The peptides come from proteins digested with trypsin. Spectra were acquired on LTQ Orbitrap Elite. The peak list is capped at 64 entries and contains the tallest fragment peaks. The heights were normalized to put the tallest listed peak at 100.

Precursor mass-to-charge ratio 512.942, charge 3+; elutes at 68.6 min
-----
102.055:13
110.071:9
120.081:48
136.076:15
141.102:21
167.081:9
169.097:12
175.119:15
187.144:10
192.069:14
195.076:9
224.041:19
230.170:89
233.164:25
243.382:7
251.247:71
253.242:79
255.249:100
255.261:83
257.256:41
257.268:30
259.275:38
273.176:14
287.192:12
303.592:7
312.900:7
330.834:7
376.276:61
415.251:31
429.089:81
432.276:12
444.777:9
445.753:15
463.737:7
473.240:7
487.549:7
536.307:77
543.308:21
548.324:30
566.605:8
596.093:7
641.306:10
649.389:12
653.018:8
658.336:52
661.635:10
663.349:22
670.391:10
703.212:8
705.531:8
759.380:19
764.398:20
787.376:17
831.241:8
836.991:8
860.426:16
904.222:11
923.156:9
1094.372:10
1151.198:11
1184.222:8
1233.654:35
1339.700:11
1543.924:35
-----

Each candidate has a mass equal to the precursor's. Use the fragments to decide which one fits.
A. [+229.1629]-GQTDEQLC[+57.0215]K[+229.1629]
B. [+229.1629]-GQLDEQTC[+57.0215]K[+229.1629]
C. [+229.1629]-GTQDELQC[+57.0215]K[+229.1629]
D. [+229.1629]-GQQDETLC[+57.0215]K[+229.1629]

Candidate D, [+229.1629]-GQQDETLC[+57.0215]K[+229.1629].

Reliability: near certain, 99%
Ions assigned:
376.276,y1+
536.307,y2+
649.389,y3+
287.192,b1+
415.251,b2+
543.308,b3+
658.336,b4+
787.376,b5+
641.306,b4-NH3+
759.380,a5+
102.055,imm E
230.170,intact tag